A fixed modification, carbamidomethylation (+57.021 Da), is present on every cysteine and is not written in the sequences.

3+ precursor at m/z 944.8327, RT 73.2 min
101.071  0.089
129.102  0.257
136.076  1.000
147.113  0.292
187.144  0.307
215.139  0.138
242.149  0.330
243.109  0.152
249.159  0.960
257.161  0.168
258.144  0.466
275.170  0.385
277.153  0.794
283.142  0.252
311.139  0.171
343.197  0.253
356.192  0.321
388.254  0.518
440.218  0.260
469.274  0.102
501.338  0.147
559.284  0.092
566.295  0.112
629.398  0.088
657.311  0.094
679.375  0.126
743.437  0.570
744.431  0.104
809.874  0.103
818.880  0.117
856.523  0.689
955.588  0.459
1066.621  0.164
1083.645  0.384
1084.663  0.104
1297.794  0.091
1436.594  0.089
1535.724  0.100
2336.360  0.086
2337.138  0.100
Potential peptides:
#1 YIYFYEKENDAVTIQVLNQLIQK (confidence 99%)
Elemental formula: C132H202N30O39
Monoisotopic mass: 2831.4745 Da
Bonds covered: 13 of 22
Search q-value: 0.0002
Protein match: Vacuolar protein sorting-associated protein 35 (VPS35, Q96QK1)
Peak labels: 101.071: imm(Q) | 129.102: y1-H2O | 136.076: imm(Y) | 147.113: y1 | 187.144: internal TI-CO | 215.139: internal TI | 242.149: internal IQ | 243.109: internal NQ | 249.159: a2 | 257.161: y2-H2O | 258.144: y2-NH3 | 275.170: y2 | 277.153: b2 | 283.142: internal YF-CO | 311.139: internal YF | 343.197: internal TIQ | 356.192: internal LNQ | 388.254: y3 | 440.218: b3 | 469.274: internal LNQL | 501.338: y4 | 629.398: y5 | 743.437: y6 | 809.874: b13-H2O^2 | 818.880: b13^2 | 856.523: y7 | 955.588: y8 | 1066.621: y9-NH3 | 1083.645: y9 | 1297.794: y11 | 1535.724: b12

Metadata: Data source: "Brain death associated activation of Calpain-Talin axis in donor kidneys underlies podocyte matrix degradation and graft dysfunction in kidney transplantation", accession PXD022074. Origin (species): Homo sapiens. Experimental condition: run type: fraction series; material: kidney cortex biopsy, pooled; fraction: gel slice 09. Proteolysis was carried out with trypsin. Run on Q Exactive HF.